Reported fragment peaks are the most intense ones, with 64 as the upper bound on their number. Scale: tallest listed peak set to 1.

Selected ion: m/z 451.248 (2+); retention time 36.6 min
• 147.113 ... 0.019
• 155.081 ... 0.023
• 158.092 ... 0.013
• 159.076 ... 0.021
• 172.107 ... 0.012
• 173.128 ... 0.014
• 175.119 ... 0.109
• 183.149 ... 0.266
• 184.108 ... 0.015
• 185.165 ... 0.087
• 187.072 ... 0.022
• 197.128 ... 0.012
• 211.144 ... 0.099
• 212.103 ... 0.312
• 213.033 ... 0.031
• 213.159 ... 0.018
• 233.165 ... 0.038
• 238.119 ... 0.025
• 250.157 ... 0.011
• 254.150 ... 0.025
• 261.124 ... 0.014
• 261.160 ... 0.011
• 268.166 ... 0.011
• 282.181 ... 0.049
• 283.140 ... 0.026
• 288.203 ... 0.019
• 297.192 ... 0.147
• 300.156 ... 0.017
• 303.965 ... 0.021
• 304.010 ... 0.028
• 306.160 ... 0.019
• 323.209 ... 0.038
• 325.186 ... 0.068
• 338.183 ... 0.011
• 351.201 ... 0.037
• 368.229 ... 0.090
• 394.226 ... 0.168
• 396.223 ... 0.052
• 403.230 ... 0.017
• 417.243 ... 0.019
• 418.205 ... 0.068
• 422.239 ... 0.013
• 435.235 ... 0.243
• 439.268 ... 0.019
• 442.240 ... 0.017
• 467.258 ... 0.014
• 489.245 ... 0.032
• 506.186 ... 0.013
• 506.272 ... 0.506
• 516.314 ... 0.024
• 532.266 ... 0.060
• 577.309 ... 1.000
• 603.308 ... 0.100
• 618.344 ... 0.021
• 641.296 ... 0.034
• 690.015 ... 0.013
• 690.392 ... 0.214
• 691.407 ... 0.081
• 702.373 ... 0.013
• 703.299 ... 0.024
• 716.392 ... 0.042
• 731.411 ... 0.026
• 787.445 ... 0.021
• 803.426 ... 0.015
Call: GGPLAAPYR, confident, 99%
Calculated mass: 900.4818 Da | Backbone bonds with an ion: 7 of 8 | Organism: Bos taurus | Observed mass: 900.481 Da
Peak identities: 175.12 (y1), 338.18 (y2), 435.24 (y3), 506.27 (y4), 577.31 (y5), 690.39 (y6), 787.45 (y7), 394.23 (y7(2+)), 212.10 (b3), 325.19 (b4), 396.22 (b5), 467.26 (b6), 158.09 (y1-17), 418.21 (y3-17), 489.25 (y4-17), 184.11 (a3), 297.19 (a4), 368.23 (a5), 439.27 (a6), 442.24 (parent-18(2+)), 155.08 (int GP), 183.15 (int PL-28), 211.14 (int PL), 261.12 (int PY), 268.17 (int GPL), 282.18 (int PLA)

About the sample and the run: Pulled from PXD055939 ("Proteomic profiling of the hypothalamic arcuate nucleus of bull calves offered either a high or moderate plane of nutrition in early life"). The sample was sourced from Bos taurus. Sample details: material: hypothalamic arcuate nucleus. The digest was prepared with trypsin. Instrument used: Q Exactive HF. Fragmentation used: HCD.